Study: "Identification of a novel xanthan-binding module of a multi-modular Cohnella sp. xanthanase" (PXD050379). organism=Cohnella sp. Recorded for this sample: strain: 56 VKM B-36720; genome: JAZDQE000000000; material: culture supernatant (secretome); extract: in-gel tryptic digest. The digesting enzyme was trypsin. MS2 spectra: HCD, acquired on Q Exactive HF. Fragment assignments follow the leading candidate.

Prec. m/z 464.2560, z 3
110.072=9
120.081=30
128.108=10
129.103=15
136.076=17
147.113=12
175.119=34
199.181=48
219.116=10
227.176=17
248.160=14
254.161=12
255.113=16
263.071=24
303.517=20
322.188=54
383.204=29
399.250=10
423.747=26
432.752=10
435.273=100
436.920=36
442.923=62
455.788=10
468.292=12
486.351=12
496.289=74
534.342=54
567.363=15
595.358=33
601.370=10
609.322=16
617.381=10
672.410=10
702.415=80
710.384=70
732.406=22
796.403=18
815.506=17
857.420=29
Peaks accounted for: {"175.119": "y1 +R", "322.188": "y2 +F", "435.273": "y3 +I", "534.342": "y4 +V", "796.403": "y6 +DM[Oxidation]", "254.161": "b2 +RP", "383.204": "b3 +E", "496.289": "b4 +L", "595.358": "b5 +V", "710.384": "b6 +D", "857.420": "b7 +M[Oxidation]", "617.381": "y5-CH4SO", "732.406": "y6-CH4SO", "609.322": "y10-NH3++", "468.292": "a4", "567.363": "a5", "442.923": "p-CH4SO+++", "263.071": "int. DM[Oxidation]", "120.081": "imm(F)"}
Possible identities:
1. RPELVDM[Oxidation]VIFR 99%
Modifications: oxidation on M7
Chemical formula: C62H103N17O17S
Theoretical neutral mass: 1389.7439 Da
Precursor mass error: +1.7 ppm
Backbone bonds with an ion: 9 of 10
Measured neutral mass: 1389.746 Da
Order not shown by the fragments: R1-P2